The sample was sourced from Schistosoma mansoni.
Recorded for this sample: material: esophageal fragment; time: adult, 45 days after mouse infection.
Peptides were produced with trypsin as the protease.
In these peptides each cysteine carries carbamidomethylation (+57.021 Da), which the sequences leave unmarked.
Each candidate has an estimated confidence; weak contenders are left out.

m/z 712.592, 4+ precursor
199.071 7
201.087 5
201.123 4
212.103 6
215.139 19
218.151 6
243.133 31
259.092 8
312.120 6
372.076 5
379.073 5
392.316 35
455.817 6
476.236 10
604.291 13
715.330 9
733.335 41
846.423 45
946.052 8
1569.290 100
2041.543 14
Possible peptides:
1) LEMEKEELQAALEEAESALEQEEAK (high)
Modified residues: none
Monoisotopic mass: 2846.3379 Da
Explained intensity: 50%
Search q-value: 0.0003
Precursor neutral mass: 2846.339 Da
Order taken from the database: L1-E2, M3-A18, A24-K25
Annotated peaks: 218.151 (y(2)), 476.236 (y(4)), 604.291 (y(5)), 733.335 (y(6)), 846.423 (y(7)), 243.133 (b(2)), 201.123 (y(2)-NH3), 715.330 (y(6)-H2O), 215.139 (a(2)), 201.087 (internal-EA), 259.092 (internal-EE)